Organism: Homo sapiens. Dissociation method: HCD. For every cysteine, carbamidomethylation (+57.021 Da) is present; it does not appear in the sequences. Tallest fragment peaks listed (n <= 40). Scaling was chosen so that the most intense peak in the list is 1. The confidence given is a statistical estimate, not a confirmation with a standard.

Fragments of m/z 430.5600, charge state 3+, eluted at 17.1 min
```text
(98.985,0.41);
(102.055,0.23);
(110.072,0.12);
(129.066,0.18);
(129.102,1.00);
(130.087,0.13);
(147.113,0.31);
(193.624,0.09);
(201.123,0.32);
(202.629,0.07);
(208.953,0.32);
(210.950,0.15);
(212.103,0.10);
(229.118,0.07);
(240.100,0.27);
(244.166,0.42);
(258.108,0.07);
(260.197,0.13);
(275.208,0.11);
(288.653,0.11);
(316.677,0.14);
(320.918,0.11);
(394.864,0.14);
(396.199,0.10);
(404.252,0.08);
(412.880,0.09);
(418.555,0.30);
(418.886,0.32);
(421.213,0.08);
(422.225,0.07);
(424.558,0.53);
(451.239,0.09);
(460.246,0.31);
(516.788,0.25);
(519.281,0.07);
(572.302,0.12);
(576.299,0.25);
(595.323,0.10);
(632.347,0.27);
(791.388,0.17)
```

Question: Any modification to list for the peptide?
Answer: No modification to report.

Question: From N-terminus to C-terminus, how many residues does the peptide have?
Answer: It has 12 residues.

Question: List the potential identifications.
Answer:
1. EQIKGGTGDEKK [90%]

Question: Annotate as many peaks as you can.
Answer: 102.055 = a(1); 129.102 = y(1)-18; 130.087 = y(1)-17; 147.113 = y(1); 193.624 = y(3)-18^2; 202.629 = y(3)^2; 240.100 = b(2)-18; 258.108 = b(2); 275.208 = y(2); 288.653 = y(5)^2; 396.199 = y(8)^2; 404.252 = y(3); 424.558 = precursor-18^3; 451.239 = y(9)-18^2; 460.246 = y(9)^2; 516.788 = y(10)^2; 519.281 = y(4); 572.302 = y(11)-17^2; 576.299 = y(5); 595.323 = b(6)-18; 791.388 = y(8)

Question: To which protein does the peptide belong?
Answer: Aminoacyl tRNA synthase complex-interacting multifunctional protein 1 (AIMP1, Q12904), residues 111 to 122.